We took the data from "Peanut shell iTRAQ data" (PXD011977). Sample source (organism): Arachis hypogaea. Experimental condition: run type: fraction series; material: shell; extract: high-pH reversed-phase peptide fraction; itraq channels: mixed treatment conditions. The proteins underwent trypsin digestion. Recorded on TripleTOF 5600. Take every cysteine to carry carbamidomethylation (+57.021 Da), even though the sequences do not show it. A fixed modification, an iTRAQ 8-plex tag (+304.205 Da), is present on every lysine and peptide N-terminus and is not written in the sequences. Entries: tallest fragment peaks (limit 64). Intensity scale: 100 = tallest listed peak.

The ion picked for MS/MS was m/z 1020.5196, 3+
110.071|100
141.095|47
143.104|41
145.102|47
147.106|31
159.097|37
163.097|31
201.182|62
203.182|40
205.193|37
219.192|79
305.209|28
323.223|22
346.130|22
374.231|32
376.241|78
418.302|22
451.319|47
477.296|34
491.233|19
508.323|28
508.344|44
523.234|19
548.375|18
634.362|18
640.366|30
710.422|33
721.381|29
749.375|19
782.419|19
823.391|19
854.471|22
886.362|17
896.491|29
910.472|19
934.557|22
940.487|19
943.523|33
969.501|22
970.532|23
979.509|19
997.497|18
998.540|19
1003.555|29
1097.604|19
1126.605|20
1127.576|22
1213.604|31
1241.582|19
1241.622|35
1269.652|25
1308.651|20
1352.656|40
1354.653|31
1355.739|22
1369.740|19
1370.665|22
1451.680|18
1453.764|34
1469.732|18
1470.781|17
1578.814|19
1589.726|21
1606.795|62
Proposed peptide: ATYTLNEDGTVHVLN[Deamidated]ETWSDGK
Conf.: favoured, 80%
Also possible: anything else - outside chance, 20%
Marked peaks: immonium H (110.071), y1 (451.319), b2 (477.296), y2 (508.344), b3 (640.366), y5 (896.491), y6-H2O (979.509), y8 (1241.582), b10-H2O (1352.656), y9 (1354.653), b10 (1370.665), y10 (1453.764), b11 (1469.732), b12 (1606.795)